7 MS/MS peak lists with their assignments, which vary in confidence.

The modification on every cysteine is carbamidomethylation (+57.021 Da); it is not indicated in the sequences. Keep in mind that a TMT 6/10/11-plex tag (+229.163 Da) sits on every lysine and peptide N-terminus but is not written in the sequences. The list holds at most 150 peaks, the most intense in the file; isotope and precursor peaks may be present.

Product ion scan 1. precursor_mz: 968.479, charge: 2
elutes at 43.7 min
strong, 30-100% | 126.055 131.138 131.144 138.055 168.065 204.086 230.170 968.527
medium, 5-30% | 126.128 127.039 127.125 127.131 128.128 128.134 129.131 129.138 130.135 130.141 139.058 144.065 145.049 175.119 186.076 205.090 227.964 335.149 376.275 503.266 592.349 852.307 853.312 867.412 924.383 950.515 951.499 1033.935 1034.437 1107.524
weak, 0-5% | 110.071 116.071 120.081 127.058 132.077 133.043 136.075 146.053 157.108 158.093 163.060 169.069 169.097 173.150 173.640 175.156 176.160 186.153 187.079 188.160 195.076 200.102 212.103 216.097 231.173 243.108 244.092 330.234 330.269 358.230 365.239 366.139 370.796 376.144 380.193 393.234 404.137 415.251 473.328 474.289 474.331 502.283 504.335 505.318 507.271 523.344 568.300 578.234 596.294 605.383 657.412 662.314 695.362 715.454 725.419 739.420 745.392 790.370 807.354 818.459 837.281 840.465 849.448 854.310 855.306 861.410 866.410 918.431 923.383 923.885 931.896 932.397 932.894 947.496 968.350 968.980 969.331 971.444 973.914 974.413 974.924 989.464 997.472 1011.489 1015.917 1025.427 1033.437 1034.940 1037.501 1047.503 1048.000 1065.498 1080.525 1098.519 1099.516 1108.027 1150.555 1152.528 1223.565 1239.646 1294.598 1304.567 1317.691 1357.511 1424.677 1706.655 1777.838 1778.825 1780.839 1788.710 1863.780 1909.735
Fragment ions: 376.28: y1; 504.34: y2; 818.46: y5; 947.50: y6; 596.29: y8(2+); 503.27: b3; 745.39: b5; 989.46: b7; 1304.57: b10; 971.44: b7-H2O; 230.17: tag ion; 126.13: reporter; 127.13: reporter; 127.13: reporter; 128.13: reporter; 128.13: reporter; 129.13: reporter; 129.14: reporter; 130.14: reporter; 130.14: reporter; 131.14: reporter; 131.14: reporter; 231.17: tag ion isotope
Suggested sequence: SADLEEDEGEQQK
Chance of being right: 0.55
Runners-up: none close

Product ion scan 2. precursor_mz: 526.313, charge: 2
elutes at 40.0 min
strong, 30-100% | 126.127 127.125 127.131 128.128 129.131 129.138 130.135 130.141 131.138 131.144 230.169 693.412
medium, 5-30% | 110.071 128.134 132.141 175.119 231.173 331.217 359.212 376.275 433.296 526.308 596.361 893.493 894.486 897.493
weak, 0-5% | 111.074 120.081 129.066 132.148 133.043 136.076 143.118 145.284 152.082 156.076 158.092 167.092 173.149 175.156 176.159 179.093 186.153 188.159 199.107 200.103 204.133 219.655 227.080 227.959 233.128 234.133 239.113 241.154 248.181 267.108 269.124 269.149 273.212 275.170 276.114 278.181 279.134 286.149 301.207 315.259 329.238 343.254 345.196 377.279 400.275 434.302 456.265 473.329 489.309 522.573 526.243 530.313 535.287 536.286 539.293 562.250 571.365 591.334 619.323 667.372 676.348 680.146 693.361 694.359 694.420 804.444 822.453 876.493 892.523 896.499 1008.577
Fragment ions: nothing assigned
Suggested sequence: not identified

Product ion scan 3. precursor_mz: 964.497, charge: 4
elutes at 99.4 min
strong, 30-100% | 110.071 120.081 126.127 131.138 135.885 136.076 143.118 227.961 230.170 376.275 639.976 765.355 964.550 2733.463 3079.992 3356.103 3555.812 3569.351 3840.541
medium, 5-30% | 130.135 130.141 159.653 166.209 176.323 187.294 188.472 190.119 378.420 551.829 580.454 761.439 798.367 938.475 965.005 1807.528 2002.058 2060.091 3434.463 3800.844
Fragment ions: nothing assigned
Suggested sequence: not identified

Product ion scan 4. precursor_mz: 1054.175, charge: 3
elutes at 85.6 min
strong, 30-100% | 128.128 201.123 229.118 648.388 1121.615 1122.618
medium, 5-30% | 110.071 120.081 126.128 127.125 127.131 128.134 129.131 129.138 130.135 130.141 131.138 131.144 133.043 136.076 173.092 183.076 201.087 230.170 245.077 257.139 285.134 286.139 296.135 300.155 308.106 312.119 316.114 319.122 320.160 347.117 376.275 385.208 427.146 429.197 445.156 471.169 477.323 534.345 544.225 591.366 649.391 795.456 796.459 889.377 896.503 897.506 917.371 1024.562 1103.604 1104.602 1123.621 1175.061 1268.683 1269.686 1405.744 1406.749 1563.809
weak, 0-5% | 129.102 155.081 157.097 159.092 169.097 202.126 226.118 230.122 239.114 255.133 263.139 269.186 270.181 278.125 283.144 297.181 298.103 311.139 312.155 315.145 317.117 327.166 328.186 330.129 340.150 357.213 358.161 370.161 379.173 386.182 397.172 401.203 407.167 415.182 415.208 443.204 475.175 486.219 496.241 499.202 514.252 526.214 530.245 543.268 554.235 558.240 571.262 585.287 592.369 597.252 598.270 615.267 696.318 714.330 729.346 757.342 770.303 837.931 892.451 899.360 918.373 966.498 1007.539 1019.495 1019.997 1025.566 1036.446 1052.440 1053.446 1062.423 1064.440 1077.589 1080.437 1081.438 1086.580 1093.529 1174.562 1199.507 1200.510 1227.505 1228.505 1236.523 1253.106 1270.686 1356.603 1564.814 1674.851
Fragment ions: nothing assigned
Suggested sequence: no confident match

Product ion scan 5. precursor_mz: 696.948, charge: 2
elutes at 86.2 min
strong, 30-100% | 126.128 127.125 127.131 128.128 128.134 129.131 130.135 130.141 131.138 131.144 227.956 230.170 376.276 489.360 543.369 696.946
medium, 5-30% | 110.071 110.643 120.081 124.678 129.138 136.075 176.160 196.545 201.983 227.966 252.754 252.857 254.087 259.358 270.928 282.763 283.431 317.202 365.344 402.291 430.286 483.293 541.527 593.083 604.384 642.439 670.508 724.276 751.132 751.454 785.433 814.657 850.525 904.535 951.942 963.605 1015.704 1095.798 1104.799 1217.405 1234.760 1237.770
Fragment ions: 376.28: y1; 751.45: y4; 850.53: y5; 963.61: y6; 430.29: b2; 543.37: b3; 642.44: b4; 402.29: a2; 696.95: parent(2+); 120.08: imm F; 230.17: tag ion; 126.13: reporter; 127.13: reporter; 127.13: reporter; 128.13: reporter; 128.13: reporter; 129.13: reporter; 129.14: reporter; 130.14: reporter; 130.14: reporter; 131.14: reporter; 131.14: reporter
Suggested sequence: LSLVEFVK
Chance of being right: 0.45
Runners-up: none close

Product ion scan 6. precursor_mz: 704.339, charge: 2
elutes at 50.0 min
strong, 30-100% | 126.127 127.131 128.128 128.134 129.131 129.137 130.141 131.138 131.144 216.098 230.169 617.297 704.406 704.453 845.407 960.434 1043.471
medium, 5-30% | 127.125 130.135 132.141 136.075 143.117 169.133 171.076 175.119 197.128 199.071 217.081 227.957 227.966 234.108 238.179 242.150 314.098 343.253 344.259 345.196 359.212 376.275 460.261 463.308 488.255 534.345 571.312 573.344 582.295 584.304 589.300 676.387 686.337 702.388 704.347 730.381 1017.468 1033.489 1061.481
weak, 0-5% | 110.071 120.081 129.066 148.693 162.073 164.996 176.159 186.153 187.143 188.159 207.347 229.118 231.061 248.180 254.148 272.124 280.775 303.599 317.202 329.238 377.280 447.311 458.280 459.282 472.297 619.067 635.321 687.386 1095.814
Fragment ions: 234.11: y2; 359.21: b1; 488.26: b2; 617.30: b3; 730.38: b4; 845.41: b5; 960.43: b6; 1061.48: b7; 216.10: y2-H2O; 217.08: y2-NH3; 1043.47: b7-H2O; 460.26: a2; 589.30: a3; 702.39: a4; 1033.49: a7; 229.12: internal LD; 231.06: internal DD; 242.15: internal LQ; 230.17: tag ion; 126.13: reporter; 127.13: reporter; 127.13: reporter; 128.13: reporter; 128.13: reporter; 129.13: reporter; 129.14: reporter; 130.14: reporter; 130.14: reporter; 131.14: reporter; 131.14: reporter; 132.14: reporter isotope
Suggested sequence: EEELDDTLQS
Chance of being right: 0.98
Runners-up: none close
Matched intensity: 67%; Species: Drosophila melanogaster

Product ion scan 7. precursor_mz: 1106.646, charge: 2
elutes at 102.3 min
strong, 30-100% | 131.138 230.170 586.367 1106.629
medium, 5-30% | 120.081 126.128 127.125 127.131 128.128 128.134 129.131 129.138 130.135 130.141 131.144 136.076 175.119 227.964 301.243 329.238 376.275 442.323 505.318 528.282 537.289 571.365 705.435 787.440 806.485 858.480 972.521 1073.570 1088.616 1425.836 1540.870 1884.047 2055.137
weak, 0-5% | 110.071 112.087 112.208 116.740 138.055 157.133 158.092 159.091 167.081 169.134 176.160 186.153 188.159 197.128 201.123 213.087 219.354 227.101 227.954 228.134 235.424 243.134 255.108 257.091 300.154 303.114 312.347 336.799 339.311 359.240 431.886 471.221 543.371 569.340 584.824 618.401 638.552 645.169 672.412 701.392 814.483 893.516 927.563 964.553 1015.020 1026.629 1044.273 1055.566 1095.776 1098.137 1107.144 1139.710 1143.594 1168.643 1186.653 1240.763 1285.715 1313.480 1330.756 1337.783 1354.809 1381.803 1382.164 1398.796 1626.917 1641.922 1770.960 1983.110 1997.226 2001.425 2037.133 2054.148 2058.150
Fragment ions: nothing assigned
Suggested sequence: unidentified

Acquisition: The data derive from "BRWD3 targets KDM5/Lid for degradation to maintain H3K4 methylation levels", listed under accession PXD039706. The material is from Drosophila melanogaster. Experimental condition: material: embryos; time: 18-24 h after egg laying; extract: anti-HA immunoprecipitation; mixed conditions: BRWD3-HA IP and Oregon-R control IP, 3 replicates each. Protein cleavage by trypsin. The instrument was Orbitrap Fusion, and the fragmentation method was HCD.